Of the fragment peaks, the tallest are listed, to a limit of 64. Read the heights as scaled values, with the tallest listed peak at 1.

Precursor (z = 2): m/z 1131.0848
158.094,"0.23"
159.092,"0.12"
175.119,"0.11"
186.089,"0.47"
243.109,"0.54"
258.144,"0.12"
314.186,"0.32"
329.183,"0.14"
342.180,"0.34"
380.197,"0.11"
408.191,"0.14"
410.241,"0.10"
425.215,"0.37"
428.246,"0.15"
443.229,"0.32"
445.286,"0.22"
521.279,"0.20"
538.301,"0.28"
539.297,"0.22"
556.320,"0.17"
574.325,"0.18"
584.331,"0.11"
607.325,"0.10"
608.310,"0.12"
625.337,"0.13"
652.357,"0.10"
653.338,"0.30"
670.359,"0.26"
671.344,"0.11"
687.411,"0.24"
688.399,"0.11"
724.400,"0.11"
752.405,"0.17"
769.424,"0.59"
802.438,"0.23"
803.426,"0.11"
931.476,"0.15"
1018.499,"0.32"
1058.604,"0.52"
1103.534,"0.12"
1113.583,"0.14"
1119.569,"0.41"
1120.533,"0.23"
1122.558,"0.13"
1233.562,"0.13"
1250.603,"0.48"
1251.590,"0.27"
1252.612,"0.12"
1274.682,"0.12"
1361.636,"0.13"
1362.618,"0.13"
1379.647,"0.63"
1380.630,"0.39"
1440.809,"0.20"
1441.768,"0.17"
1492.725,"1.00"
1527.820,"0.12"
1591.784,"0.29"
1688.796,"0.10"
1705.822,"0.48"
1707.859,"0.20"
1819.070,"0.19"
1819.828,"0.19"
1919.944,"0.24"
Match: [Carbamidomethyl]-GAGVTLNVLEMTSEDLENALK (weak, 50%); alternatively another sequence or form (weak, 50%)
Neutral mass: 2260.155 Da
Fragment annotation:
445.286	y4+
574.325	y5+
687.411	y6+
802.438	y7+
931.476	y8+
1018.499	y9+
1119.569	y10+
1250.603	y11+
1379.647	y12+
1492.725	y13+
1591.784	y14+
1705.822	y15+
1919.944	y17+
186.089	b2+
243.109	b3+
342.180	b4+
443.229	b5+
556.320	b6+
670.359	b7+
769.424	b8+
428.246	y4-NH3+
1233.562	y11-NH3+
1361.636	y12-H2O+
1362.618	y12-NH3+
1688.796	y15-NH3+
425.215	b5-H2O+
538.301	b6-H2O+
652.357	b7-H2O+
653.338	b7-NH3+
752.405	b8-NH3+
158.094	a2+
314.186	a4+
1122.558	prec-NH3++
329.183	int. TLN

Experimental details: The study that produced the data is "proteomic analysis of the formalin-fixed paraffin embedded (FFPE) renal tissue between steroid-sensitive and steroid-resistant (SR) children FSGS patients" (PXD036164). Derived from Homo sapiens. The sample: material: kidney biopsy, formalin-fixed paraffin-embedded; clinical group: focal segmental glomerulosclerosis (children). Protease for the digest: trypsin. Instrument: Q Exactive HF, HCD.